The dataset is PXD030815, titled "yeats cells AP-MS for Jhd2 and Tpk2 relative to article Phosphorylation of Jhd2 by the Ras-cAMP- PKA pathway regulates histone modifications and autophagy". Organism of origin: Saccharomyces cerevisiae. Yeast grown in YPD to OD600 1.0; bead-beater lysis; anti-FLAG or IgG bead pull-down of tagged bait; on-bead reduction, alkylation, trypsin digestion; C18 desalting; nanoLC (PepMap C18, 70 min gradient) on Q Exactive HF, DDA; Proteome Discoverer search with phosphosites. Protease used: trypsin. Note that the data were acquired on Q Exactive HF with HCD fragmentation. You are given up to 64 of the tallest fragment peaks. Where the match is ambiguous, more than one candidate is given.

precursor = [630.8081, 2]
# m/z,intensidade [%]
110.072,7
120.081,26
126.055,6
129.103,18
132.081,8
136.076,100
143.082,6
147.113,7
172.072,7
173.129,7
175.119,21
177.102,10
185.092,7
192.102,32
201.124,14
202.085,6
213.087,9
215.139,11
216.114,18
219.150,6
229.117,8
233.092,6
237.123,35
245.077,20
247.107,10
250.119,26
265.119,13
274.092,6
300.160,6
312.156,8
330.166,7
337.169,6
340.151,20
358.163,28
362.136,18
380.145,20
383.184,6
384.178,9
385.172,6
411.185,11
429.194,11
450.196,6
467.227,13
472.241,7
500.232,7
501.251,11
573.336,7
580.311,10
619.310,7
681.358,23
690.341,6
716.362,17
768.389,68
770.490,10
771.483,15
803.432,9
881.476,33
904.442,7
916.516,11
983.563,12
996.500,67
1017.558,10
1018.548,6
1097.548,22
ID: YTDLSTIYER (99%)
Mods: none; Theoretical neutral mass: 1259.6034 Da; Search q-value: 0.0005; Protein's organism: Saccharomyces cerevisiae; Measured neutral mass: 1259.602 Da; Order not fixed by the main ion series: Y8-E9
Fragment matches: y1 (175.119), y3 (467.227), y4 (580.311), y5 (681.358), y6 (768.389), y7 (881.476), y8 (996.500), y9 (1097.548), b2 (265.119), b3 (380.145), y3-NH3 (450.196), b2-H2O (247.107), b3-H2O (362.136), a2 (237.123), LS-CO internal (173.129), LS internal (201.124), TI internal (215.139), DL internal (229.117), TDL-H2O internal (312.156), TDL internal (330.166), Imm-Y (136.076)